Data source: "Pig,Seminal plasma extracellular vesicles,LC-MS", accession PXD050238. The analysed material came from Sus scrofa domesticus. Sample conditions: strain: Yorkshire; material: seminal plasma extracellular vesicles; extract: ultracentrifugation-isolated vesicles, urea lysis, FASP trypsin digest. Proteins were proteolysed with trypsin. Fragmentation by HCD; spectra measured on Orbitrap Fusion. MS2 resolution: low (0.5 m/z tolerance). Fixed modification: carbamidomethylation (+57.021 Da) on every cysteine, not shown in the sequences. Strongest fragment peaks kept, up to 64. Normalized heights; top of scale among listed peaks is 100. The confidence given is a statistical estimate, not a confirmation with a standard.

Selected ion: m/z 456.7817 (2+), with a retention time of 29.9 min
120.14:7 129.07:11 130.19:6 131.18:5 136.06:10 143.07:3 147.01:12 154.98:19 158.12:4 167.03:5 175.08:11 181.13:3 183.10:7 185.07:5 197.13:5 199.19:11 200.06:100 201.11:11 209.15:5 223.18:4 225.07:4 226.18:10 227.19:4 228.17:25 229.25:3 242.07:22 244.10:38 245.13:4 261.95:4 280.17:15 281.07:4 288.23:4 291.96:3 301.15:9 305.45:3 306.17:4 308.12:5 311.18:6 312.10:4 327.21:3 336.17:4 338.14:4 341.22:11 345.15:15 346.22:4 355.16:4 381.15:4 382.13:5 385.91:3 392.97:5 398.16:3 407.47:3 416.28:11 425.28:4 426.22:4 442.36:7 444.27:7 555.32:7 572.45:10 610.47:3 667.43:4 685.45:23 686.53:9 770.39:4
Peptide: KAIELNPK
Assignment confidence: 95%
Elemental formula: C41H73N11O12; Monoisotopic mass: 911.5440 Da; Bonds covered: 5 of 7; Neutral mass: 911.549 Da; Residues whose order the peaks leave open: K1-A2, E4-L5
Annotation: 147.01 y1, 244.10 y2, 301.15 y5^2, 200.06 b2, 555.32 b5, 129.07 y1-H2O, 226.18 y2-H2O, 341.22 y3-NH3, 183.10 b2-NH3